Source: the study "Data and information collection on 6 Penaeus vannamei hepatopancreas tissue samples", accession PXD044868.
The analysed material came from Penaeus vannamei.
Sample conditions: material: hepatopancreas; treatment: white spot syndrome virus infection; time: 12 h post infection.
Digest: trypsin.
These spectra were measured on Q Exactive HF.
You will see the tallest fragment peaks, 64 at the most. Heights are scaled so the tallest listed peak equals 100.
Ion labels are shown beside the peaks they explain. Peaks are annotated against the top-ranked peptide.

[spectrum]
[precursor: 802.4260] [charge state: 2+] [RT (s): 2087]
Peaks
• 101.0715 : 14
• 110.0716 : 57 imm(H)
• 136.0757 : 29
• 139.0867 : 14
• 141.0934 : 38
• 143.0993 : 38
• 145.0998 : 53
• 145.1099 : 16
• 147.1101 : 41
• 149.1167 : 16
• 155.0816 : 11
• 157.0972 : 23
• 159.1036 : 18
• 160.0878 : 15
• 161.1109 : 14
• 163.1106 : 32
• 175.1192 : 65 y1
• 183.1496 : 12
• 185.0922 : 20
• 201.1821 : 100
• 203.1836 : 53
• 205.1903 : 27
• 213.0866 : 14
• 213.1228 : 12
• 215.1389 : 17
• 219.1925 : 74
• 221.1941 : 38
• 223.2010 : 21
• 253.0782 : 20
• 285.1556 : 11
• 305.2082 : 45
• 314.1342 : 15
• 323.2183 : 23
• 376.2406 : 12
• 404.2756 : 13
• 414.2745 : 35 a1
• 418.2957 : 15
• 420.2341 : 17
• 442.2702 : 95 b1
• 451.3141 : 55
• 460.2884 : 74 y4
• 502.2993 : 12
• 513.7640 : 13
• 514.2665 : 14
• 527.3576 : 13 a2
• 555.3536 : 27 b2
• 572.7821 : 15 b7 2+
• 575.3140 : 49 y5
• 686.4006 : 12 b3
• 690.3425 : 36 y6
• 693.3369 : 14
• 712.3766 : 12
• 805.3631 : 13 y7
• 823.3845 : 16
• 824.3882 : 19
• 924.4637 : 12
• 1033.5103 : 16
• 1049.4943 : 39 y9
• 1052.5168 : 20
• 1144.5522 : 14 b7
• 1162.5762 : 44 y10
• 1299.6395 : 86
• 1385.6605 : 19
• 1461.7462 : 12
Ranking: {"[+304.2054]-HIMIDDDLTAR": "confident"}
Elemental formula: C61[13C]7H114N19[15N]O22S
Cleavages seen: 8 of 10
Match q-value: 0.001
Neutral mass: 1602.837 Da
Stretches of unproven order: L8-A10